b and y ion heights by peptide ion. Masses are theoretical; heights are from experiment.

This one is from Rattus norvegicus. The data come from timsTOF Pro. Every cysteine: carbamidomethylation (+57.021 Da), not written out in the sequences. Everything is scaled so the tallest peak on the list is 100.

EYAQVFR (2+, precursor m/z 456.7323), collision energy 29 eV
mz:322.187 int:33 y2
mz:421.256 int:56 y3
mz:549.314 int:67 y4
mz:620.352 int:100 y5
mz:783.415 int:36 y6

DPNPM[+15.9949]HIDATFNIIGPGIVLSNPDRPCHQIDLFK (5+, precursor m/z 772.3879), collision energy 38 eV
mz:327.130 int:39 b3
mz:407.265 int:68 y3
mz:504.216 int:57 b9^2
mz:522.292 int:75 y4
mz:554.740 int:69 b10^2
mz:628.274 int:75 b11^2
mz:657.343 int:58 y10^2
mz:685.296 int:100 b12^2
mz:708.277 int:86 b6
mz:741.838 int:52 b13^2
mz:763.383 int:33 y12^2
mz:763.435 int:83 y6
mz:820.404 int:82 y13^2
mz:826.891 int:76 b15^2
mz:863.920 int:48 y14^2
mz:875.417 int:48 b16^2
mz:903.928 int:42 b17^2
mz:920.462 int:47 y15^2
mz:936.388 int:42 b8
mz:960.470 int:58 b18^2
mz:969.996 int:7 y16^2
mz:1007.425 int:22 b9
mz:1026.538 int:35 y17^2
mz:1055.049 int:62 y18^2
mz:1103.576 int:64 y19^2
mz:1108.473 int:56 b10
mz:1132.086 int:99 y20^2
mz:1188.628 int:81 y21^2
mz:1369.584 int:15 b12
mz:1482.668 int:18 b13

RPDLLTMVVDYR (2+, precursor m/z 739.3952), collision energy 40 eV
mz:254.161 int:31 b2
mz:338.182 int:100 y2
mz:369.188 int:21 b3
mz:453.209 int:9 y3
mz:482.272 int:6 b4
mz:595.356 int:19 b5
mz:651.346 int:3 y5
mz:696.404 int:11 b6
mz:782.387 int:20 y6
mz:827.444 int:11 b7
mz:883.434 int:18 y7
mz:926.513 int:18 b8
mz:996.518 int:3 y8
mz:1025.581 int:12 b9
mz:1109.602 int:14 y9
mz:1140.608 int:34 b10
mz:1224.629 int:3 y10
mz:1303.672 int:19 b11
mz:1321.682 int:11 y11

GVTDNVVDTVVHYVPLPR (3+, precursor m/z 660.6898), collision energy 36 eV
mz:441.253 int:59 y7^2
mz:482.309 int:31 y4
mz:490.787 int:58 y8^2
mz:581.377 int:30 y5
mz:586.283 int:58 b6
mz:648.359 int:58 y11^2
mz:697.893 int:84 y12^2
mz:744.440 int:82 y6
mz:747.427 int:58 y13^2
mz:804.449 int:84 y14^2
mz:861.962 int:22 y15^2
mz:881.499 int:100 y7
mz:912.486 int:32 y16^2
mz:980.568 int:31 y8
mz:1079.636 int:30 y9
mz:1295.711 int:22 y11

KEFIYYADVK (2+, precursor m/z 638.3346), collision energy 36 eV
mz:518.297 int:100 b4
mz:595.309 int:88 y5
mz:681.361 int:41 b5
mz:758.372 int:70 y6
mz:844.424 int:46 b6
mz:871.456 int:70 y7
mz:1018.524 int:39 y8
mz:1030.488 int:50 b8
mz:1129.556 int:11 b9
mz:1147.567 int:45 y9

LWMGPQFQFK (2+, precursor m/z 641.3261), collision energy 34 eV
mz:300.171 int:61 b2
mz:431.211 int:75 b3
mz:488.233 int:42 b4
mz:585.285 int:85 b5
mz:697.367 int:83 y5
mz:713.344 int:100 b6
mz:794.420 int:55 y6
mz:851.441 int:57 y7
mz:982.482 int:68 y8

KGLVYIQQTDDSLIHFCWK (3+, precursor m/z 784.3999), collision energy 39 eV
mz:389.179 int:84 y5^2
mz:445.721 int:72 y6^2
mz:493.223 int:44 y3
mz:516.298 int:94 b9^2
mz:545.779 int:16 y8^2
mz:561.340 int:55 b5
mz:640.291 int:45 y4
mz:674.424 int:19 b6
mz:674.841 int:79 b12^2
mz:711.330 int:55 y11^2
mz:775.359 int:64 y12^2
mz:777.350 int:41 y5
mz:802.482 int:49 b7
mz:890.434 int:43 y6
mz:895.930 int:55 y14^2
mz:930.541 int:58 b8
mz:977.462 int:90 y15^2
mz:1003.518 int:66 y7
mz:1010.004 int:30 b17^2
mz:1026.996 int:100 y16^2
mz:1090.550 int:36 y8
mz:1112.049 int:80 y18^2
mz:1146.615 int:26 b10
mz:1205.577 int:27 y9

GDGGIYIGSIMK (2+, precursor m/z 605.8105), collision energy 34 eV
mz:230.077 int:42 b3
mz:278.153 int:29 y2
mz:287.099 int:67 b4
mz:391.237 int:38 y3
mz:400.183 int:49 b5
mz:478.269 int:33 y4
mz:535.291 int:73 y5
mz:563.246 int:11 b6
mz:648.375 int:59 y6
mz:676.330 int:11 b7
mz:811.438 int:100 y7
mz:924.522 int:42 y8
mz:933.468 int:36 b10
mz:981.544 int:29 y9
mz:1038.565 int:24 y10

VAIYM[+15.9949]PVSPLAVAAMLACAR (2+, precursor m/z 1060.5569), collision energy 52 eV
mz:284.197 int:78 b3
mz:406.187 int:71 y3
mz:447.260 int:69 b4
mz:594.296 int:68 b5
mz:691.348 int:94 b6
mz:721.348 int:46 y6
mz:790.417 int:43 b7
mz:792.385 int:21 y7
mz:863.423 int:43 y8
mz:877.449 int:60 b8
mz:962.491 int:61 y9
mz:1033.528 int:100 y10
mz:1243.665 int:63 y12
mz:1257.691 int:11 b12
mz:1330.697 int:9 y13

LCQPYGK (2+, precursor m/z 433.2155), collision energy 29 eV
mz:367.198 int:41 y3
mz:402.181 int:19 b3
mz:464.250 int:100 y4
mz:592.309 int:51 y5
mz:752.340 int:62 y6

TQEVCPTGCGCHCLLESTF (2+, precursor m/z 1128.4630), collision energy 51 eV
mz:359.156 int:48 b3
mz:458.225 int:53 b4
mz:483.209 int:46 y4
mz:596.293 int:100 y5
mz:618.255 int:81 b5
mz:816.356 int:22 b7
mz:1090.429 int:40 b10
mz:1440.570 int:26 y12